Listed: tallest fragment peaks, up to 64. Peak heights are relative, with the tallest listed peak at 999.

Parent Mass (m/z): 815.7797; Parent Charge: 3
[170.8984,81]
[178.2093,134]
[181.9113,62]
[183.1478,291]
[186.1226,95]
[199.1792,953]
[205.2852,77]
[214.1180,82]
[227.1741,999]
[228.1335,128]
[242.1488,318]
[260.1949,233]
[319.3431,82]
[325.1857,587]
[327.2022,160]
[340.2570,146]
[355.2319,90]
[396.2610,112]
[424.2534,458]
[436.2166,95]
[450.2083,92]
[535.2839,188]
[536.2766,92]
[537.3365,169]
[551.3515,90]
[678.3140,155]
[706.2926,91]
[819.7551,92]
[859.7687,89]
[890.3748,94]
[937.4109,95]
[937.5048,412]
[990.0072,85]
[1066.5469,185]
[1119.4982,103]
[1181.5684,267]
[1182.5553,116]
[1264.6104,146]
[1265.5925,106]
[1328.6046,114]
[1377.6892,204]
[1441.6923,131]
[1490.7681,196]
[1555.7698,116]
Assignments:
mz,ion
260.1949,y2+
937.5048,y8+
1066.5469,y9+
1181.5684,y10+
1328.6046,y11+
1441.6923,y12+
227.1741,b2+
340.2570,b3+
1264.6104,y11-CH4SO+
1377.6892,y12-CH4SO+
1490.7681,y13-CH4SO+
199.1792,a2+
325.1857,int(PIN)
327.2022,int(INV)
355.2319,int(LLQ)
424.2534,int(PINV)
450.2083,int(PTNH)
537.3365,int(PINVL)
678.3140,int(PTNHLD)
Best candidate: LLLQPINVLLM(+15.99)DEPTNHLDIK
Estimated confidence: fairly confident
Monoisotopic mass: 2444.3349 Da
Explained intensity: 66%
Cleavages seen: 8 of 20
Protein: Probable ATP-binding protein YbiT (Fjoh_1860, A5FIR9)
Species: Flavobacterium johnsoniae

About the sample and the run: Sample organism: Flavobacterium johnsoniae UW101. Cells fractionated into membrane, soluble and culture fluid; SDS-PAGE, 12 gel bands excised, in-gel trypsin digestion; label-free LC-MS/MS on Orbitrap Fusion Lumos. Sample details: strain: UW101; material: soluble fraction; extract: SDS-PAGE gel bands, trypsin digest. Proteolysis: trypsin. Instrument used: Orbitrap Fusion Lumos.